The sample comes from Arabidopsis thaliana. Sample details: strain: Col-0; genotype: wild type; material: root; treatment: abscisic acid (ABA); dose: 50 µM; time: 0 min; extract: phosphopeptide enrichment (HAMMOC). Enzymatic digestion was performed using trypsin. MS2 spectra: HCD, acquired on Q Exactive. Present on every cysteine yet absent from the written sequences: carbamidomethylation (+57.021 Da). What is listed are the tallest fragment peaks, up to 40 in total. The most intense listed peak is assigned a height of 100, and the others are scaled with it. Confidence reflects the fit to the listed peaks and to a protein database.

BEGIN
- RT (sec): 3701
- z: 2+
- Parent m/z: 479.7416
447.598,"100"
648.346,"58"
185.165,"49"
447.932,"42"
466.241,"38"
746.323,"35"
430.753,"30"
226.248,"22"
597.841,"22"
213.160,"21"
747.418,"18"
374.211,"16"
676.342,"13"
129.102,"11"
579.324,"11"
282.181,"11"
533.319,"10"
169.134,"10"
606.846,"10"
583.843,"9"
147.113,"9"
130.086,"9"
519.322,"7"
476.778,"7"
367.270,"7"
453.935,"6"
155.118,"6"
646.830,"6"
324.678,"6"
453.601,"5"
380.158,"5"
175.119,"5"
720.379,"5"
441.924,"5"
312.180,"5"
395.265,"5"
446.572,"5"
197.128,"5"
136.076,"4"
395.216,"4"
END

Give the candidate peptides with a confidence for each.
LVS[+79.9663]IGYAR
Confidence in the match: firm

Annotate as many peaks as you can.
imm. Y at 136.076 | y1 at 175.119 | a2 at 185.165 | b2 at 213.160 | b3-H3PO4 at 282.181 | y6-H3PO4^2 at 324.678 | y7-H3PO4^2 at 374.211 | b3 at 380.158 | b4-H3PO4 at 395.265 | prec-H3PO4^2 at 430.753 | y4 at 466.241 | y5 at 579.324 | y6-H3PO4 at 648.346 | y6 at 746.323 | y7-H3PO4 at 747.418

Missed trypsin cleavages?
No.

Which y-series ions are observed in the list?
y1, y4, y5 and y6.

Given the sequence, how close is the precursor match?
The calculated m/z equals 479.7415; accordingly, the error equals +0.2 ppm.